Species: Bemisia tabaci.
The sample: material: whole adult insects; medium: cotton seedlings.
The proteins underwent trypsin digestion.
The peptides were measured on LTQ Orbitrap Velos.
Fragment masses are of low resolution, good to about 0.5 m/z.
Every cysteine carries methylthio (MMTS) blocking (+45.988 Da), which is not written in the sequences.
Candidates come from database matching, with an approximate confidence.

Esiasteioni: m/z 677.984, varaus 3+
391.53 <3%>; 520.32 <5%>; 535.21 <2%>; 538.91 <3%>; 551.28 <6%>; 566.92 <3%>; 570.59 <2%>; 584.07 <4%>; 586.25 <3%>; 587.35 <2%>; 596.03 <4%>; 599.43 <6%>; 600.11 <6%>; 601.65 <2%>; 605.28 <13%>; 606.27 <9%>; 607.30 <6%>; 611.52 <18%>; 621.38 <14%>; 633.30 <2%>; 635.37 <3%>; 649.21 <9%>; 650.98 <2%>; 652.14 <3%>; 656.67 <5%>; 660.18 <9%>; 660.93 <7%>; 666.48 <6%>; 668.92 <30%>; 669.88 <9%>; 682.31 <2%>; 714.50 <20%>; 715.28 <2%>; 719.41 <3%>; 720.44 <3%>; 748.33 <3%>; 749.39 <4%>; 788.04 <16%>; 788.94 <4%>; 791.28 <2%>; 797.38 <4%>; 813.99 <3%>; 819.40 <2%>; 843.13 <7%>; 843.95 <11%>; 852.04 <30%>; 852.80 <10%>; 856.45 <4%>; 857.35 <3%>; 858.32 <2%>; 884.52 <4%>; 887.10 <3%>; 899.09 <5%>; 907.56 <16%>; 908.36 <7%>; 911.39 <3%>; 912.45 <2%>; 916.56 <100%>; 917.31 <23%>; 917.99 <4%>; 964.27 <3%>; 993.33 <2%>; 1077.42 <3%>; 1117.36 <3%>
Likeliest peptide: SLEQM[Oxidation]GETTKNDMGAYIK
Confidence: confident
Runners-up: none
PTMs: oxidation on M5; Bonds covered: 11 of 17; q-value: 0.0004
Labelled peaks:
551.28  y5
682.31  y6 +M
797.38  y7 +D
911.39  y8 +N
621.38  y11^2 +TTK
714.50  y13^2 +GE
788.04  y14^2 +M[Oxidation]
852.04  y15^2 +Q
916.56  y16^2 +E
611.52  y16^3
649.21  y17^3 +L
605.28  b5
791.28  b7 +GE
993.33  b9 +TT
907.56  y16-H2O^2
912.45  y8 M+1